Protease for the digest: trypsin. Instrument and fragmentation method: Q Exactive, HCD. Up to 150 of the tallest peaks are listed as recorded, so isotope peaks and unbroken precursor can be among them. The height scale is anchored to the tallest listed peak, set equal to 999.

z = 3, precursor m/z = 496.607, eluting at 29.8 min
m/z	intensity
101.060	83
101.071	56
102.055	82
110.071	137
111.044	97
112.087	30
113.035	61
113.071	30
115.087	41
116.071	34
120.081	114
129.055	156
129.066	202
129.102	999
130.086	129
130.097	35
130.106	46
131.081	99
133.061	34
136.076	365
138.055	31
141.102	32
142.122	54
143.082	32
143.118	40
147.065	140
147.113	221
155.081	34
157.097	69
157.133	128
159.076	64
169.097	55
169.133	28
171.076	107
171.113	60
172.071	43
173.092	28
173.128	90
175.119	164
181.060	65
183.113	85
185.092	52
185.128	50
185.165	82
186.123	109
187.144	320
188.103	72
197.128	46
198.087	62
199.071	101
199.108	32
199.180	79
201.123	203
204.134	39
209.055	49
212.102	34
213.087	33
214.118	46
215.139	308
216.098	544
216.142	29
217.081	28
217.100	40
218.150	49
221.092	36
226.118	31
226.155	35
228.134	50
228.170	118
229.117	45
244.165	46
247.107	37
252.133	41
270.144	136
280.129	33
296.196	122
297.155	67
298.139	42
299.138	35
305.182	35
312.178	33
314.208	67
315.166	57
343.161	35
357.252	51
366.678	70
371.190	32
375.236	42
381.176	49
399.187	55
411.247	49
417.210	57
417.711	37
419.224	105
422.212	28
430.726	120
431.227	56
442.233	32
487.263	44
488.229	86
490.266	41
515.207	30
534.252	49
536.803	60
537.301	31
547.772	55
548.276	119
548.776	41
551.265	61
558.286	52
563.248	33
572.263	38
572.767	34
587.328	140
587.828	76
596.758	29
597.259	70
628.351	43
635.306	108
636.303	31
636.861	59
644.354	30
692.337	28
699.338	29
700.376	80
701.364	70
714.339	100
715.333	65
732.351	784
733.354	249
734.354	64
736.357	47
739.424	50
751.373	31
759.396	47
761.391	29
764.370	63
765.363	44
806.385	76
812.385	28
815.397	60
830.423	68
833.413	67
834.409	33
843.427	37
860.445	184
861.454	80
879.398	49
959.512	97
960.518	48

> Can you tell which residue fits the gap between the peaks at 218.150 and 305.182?
The gap equals 87.032 and corresponds to serine (S), which has a residue mass of 87.032.

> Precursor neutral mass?
It comes to 1486.799 Da, via (m/z − 1.00728) × 3.

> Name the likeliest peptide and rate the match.
TNVTLVKPTDNSAK - firm

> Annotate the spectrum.
129.10 y1-H2O; 732.35 y7; 216.10 b2; 733.35 y7 iso1; 147.11 y1; 201.12 y2-NH3; 860.45 y8; 587.33 y11²⁺; 130.09 y1-NH3; 296.20 int(VTL-H2O); 430.73 y8²⁺; 419.22 y4; 199.07 b2-NH3; 714.34 y7-H2O; 959.51 y9; 861.45 y8 iso1; 587.83 y11²⁺ iso1; 188.10 a2; 366.68 y7²⁺; 297.16 b3-H2O; 314.21 int(VTL); 734.35 y7 iso2; 198.09 b2-H2O; 536.80 y10²⁺; 636.86 y12²⁺; 315.17 b3; 431.23 y8²⁺ iso1; 399.19 b4-NH3; 218.15 y2; 534.25 y5; 960.52 y9 iso1; 130.11 y1-H2O iso1; 628.35 y12-NH3²⁺; 298.14 b3-NH3; 217.10 b2 iso1; 843.43 y8-NH3; 305.18 y3; 442.23 int(KPTD); 537.30 y10²⁺ iso1; 515.21 int(PTDNS); 422.21 y8-NH3²⁺